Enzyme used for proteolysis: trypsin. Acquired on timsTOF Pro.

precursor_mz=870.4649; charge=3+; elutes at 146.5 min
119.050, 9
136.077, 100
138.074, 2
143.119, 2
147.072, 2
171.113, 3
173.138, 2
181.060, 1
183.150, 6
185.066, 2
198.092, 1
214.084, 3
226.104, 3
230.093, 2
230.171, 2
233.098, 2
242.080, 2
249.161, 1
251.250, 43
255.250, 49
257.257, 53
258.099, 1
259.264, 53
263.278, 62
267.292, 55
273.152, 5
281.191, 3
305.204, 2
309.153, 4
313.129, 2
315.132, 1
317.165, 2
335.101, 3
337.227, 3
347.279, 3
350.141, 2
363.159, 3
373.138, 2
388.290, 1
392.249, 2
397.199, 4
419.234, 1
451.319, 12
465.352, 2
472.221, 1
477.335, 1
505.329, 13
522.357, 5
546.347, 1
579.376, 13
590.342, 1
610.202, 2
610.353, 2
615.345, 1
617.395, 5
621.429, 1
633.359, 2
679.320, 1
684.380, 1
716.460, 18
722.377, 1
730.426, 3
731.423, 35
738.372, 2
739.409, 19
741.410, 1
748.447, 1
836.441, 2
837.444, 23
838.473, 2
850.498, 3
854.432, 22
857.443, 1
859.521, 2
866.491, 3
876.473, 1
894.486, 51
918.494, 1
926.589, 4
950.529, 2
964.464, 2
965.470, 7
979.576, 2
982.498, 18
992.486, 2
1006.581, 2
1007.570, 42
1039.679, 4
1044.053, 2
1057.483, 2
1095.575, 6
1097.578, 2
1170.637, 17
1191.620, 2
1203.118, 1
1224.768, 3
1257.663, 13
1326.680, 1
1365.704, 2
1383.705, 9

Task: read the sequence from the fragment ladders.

The 3+ precursor at m/z 870.4649 corresponds to a neutral mass of 2608.373 Da.

y series read C-terminus first; origin at water plus a proton (19.018):
y1 451.319: +432.301 = K(+304.21)
y2 522.357: +71.038 = A
y3 579.376: +57.019 = G
y4 739.409: +160.033 = C(+57.02)
y5 854.432: +115.023 = D
y6 982.498: +128.066 = Q
y7 1095.575: +113.077 = L/I
Step from the last y ion to MH+: 1513.81 = residues left unassigned

Here is the b series, read from the N-terminus and starting from a proton (1.007):
b1 392.249: +391.242 = S with the terminal +304.21
b2 505.329: +113.080 = L/I
b4 731.423: +226.094 = a gap that fits E + P (order open)
b5 894.486: +163.063 = Y
b6 1007.570: +113.084 = L/I
b7 1170.637: +163.067 = Y
b8 1257.663: +87.026 = S

The complement of y 1095.575 lies 257.15 from b 1257.663: a gap that fits R + T (order open)

That gives (+304.21)-SL[gap 226.094]YLYS[gap 257.15]LQDC(+57.02)GAK(+304.21); these steps do not settle the rest. L is written for L/I.

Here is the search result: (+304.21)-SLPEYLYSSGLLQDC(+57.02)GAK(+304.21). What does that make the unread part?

PE weighs 226.095, for the gap of 226.094.
SGL weighs 257.138, for the gap of 257.15.
The whole peptide comes to 2608.370 Da, against 2608.373 measured.

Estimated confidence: almost certain, 99%
Ions assigned: y(1) = 451.319, y(2) = 522.357, y(3) = 579.376, y(4) = 739.409, y(5) = 854.432, y(6) = 982.498, y(7) = 1095.575, b(1) = 392.249, b(2) = 505.329, b(4) = 731.423, b(5) = 894.486, b(6) = 1007.570, b(7) = 1170.637, b(8) = 1257.663, y(4)-NH3 = 722.377, y(6)-NH3 = 965.470, b(5)-H2O = 876.473, b(9)-H2O = 1326.680, b(10)-H2O = 1383.705, a(2) = 477.335, a(5) = 866.491, a(6) = 979.576, int. GL-CO = 143.119, int. GL = 171.113, Y immonium = 136.077